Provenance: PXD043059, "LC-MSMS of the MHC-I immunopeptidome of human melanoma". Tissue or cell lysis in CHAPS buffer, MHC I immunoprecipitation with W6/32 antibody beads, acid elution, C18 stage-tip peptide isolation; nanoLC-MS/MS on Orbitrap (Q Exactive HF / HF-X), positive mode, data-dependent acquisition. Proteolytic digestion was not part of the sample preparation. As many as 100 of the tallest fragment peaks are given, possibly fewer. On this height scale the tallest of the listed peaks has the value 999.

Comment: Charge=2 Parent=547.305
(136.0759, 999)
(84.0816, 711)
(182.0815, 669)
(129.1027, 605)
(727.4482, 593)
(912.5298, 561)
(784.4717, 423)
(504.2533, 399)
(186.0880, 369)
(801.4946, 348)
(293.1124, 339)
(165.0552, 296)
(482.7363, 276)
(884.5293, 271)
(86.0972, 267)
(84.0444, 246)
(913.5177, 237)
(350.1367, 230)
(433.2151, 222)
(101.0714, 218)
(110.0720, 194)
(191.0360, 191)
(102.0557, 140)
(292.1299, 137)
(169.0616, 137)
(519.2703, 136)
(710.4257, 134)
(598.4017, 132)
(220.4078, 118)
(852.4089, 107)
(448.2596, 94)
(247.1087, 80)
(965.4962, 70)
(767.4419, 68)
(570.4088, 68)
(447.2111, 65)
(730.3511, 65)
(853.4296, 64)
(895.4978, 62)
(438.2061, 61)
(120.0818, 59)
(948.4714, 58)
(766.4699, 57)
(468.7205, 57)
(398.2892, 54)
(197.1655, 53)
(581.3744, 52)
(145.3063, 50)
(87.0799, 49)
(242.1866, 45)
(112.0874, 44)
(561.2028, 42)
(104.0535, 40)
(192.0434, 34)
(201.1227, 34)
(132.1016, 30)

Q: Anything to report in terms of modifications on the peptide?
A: None to report.

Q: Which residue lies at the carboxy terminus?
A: Tyrosine, written Y.

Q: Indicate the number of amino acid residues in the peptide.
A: Peptide length = 9 residues.

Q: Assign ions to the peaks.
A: 182.0815 -> y1 +Y, 852.4089 -> y7, 965.4962 -> y8 +I, 242.1866 -> b2 +KI, 398.2892 -> b3 +R, 598.4017 -> b5 +SI, 727.4482 -> b6 +E, 784.4717 -> b7 +G, 912.5298 -> b8 +Q, 292.1299 -> y2-H2O, 293.1124 -> y2-NH3, 350.1367 -> y3-NH3, 948.4714 -> y8-NH3, 581.3744 -> b5-NH3, 710.4257 -> b6-NH3, 766.4699 -> b7-H2O, 767.4419 -> b7-NH3, 895.4978 -> b8-NH3, 448.2596 -> b8-NH3(2+), 570.4088 -> a5, 884.5293 -> a8, 186.0880 -> internal GQ, 201.1227 -> internal SI, 84.0444 -> immonium E-H2O, 84.0816 -> immonium K-NH3, 86.0972 -> immonium L/I, 101.0714 -> immonium Q, 102.0557 -> immonium E, 112.0874 -> immonium R-NH3, 136.0759 -> immonium Y

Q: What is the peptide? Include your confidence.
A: KIRSIEGQY (99%)